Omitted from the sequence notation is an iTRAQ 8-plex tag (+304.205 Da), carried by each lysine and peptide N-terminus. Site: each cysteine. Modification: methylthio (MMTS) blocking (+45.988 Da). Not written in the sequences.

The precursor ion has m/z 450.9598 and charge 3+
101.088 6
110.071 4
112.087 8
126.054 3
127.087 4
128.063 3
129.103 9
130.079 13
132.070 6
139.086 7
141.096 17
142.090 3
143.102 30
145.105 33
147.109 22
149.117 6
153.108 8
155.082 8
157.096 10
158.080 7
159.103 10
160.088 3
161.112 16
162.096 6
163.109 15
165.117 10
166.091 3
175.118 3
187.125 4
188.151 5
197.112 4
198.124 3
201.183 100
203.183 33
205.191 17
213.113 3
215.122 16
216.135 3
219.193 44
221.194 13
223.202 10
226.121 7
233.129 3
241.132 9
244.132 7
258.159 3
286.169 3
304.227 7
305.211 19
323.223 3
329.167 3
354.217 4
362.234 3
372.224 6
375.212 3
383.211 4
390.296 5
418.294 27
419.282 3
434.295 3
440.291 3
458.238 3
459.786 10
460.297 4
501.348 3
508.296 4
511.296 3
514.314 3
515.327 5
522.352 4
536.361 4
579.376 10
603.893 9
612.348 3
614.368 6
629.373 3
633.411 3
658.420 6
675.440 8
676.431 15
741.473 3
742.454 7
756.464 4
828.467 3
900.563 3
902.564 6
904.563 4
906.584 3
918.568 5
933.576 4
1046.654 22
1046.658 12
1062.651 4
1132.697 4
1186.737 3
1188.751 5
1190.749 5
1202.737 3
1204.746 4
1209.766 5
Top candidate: ITRPGAK (fairly high)
Modifications: only the fixed ones
Matched intensity: 13%
Backbone bonds with an ion: 5 of 6
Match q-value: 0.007
Protein match: DnaJ homolog subfamily B member 11 (DNAJB11, Q9UBS4)
Protein's organism: Homo sapiens
Precursor neutral mass: 1349.858 Da
Peak labels: 418.294: b1+; 305.211: whole tag; 676.431: y4+; 579.376: y3+; 112.087: imm(R-NH3); 675.440: b3+; 658.420: b3-NH3+; 390.296: a1+; 522.352: y2+; 933.576: y6+; 900.563: b6+; 434.295: y1-NH3+

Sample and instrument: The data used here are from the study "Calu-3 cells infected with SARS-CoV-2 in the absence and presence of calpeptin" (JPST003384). This one is from Homo sapiens. Protein digestion was performed with trypsin. Recorded on TripleTOF 5600.